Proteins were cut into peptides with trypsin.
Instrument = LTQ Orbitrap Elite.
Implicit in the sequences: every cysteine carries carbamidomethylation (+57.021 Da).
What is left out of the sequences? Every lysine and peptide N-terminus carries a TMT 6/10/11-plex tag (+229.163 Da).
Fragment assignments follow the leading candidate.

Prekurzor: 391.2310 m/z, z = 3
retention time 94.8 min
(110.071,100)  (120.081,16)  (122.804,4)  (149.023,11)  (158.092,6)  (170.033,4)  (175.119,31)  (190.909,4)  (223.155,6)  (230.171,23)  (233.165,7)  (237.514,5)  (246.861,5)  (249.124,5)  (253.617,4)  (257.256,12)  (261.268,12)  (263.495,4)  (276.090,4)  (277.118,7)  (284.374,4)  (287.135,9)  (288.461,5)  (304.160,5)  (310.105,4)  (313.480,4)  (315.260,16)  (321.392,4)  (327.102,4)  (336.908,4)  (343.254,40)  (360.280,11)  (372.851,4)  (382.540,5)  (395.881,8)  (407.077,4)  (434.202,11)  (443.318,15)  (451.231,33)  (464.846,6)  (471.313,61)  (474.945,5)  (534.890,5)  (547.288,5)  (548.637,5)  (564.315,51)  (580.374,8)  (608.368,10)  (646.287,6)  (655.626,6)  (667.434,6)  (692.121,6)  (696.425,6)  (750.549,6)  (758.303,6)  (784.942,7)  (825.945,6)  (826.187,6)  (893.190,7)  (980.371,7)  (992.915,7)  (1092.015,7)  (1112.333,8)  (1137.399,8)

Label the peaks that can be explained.
110.071 (immonium H) | 120.081 (immonium F) | 158.092 (y1-NH3) | 175.119 (y1) | 230.171 (intact tag) | 249.124 (int(FE-CO)) | 277.118 (int(FE)) | 287.135 (y2-NH3) | 304.160 (y2) | 315.260 (a1) | 343.254 (b1) | 434.202 (y3-NH3) | 443.318 (a2) | 451.231 (y3) | 471.313 (b2) | 547.288 (y4-NH3) | 564.315 (y4) | 580.374 (a3) | 608.368 (b3)

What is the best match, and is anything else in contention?
LQHLFER, probability 0.99